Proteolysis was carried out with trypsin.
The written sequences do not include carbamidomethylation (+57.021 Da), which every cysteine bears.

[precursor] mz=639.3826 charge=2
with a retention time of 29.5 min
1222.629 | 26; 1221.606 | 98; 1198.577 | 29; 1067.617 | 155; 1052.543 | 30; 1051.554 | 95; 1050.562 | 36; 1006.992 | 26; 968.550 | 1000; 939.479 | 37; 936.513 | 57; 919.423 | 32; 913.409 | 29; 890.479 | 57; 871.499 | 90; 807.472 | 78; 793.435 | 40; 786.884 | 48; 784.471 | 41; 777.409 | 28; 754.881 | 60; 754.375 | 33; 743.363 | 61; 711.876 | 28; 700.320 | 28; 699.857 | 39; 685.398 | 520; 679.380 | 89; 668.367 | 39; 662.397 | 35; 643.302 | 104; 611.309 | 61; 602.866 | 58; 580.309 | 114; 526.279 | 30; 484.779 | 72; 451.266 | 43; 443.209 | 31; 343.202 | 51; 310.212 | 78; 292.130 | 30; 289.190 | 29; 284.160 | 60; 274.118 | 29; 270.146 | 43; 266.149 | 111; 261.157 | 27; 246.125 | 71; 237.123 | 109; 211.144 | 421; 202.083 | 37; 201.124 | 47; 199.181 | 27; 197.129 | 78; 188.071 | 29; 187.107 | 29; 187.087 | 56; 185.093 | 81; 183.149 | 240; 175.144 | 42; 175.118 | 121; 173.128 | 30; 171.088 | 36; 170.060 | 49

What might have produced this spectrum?
LPVPSVPATIQR 99%

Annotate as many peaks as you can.
175.118 = y1+ | 183.149 = a2+ | 185.093 = int PS | 187.107 = int SV | 197.129 = int PV | 211.144 = b2+ | 266.149 = int VPS-H2O | 270.146 = int PAT | 284.160 = int VPS | 310.212 = b3+ | 343.202 = y6++ | 484.779 = y9++ | 668.367 = y6-NH3+ | 685.398 = y6+ | 784.471 = y7+ | 871.499 = y8+ | 968.550 = y9+ | 1067.617 = y10+
Another precursor seems to contribute: ASWSSLSM(ox)DEKVELYR [z=3] - 451.266 = y3+ | 580.309 = y4+ | 679.380 = y5+ | 807.472 = y6+ | 936.513 = y7+ | 1198.577 = y9+